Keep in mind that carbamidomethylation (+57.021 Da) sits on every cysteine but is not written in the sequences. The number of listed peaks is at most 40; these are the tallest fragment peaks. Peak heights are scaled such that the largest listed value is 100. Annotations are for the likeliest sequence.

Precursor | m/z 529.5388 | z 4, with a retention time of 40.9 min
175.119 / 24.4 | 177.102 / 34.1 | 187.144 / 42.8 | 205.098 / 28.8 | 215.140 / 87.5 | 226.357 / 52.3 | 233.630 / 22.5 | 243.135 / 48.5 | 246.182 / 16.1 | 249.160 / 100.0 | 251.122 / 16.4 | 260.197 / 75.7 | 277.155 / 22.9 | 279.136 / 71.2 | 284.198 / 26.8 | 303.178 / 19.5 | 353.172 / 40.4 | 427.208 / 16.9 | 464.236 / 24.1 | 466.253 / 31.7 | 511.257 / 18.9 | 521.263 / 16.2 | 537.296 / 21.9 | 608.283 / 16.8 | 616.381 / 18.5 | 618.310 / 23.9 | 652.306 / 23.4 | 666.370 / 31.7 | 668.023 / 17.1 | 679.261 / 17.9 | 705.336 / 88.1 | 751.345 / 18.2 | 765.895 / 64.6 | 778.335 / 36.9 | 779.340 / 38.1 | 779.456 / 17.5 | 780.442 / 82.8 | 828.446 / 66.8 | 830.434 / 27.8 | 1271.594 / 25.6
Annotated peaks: y2 +IK (260.197), y6 (618.310), y8 +PI (828.446), y14 2+ (765.895), y18 3+ (668.023), b2 +IE (243.135), a2 (215.140)
ID: IETIKPEEPLHPIAN[Deamidated]GDIK
Reliability: 75%
Next best: none in contention
Measured neutral mass: 2114.126 Da

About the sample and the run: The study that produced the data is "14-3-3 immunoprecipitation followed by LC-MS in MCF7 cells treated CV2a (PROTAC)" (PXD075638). The sample was obtained from Homo sapiens. Sample details: strain: MCF7; material: cells; extract: pan-14-3-3 immunoprecipitation. The peptides come from proteins digested with trypsin. Mass spectrometer: Orbitrap Exploris 480. Fragmentation method: HCD.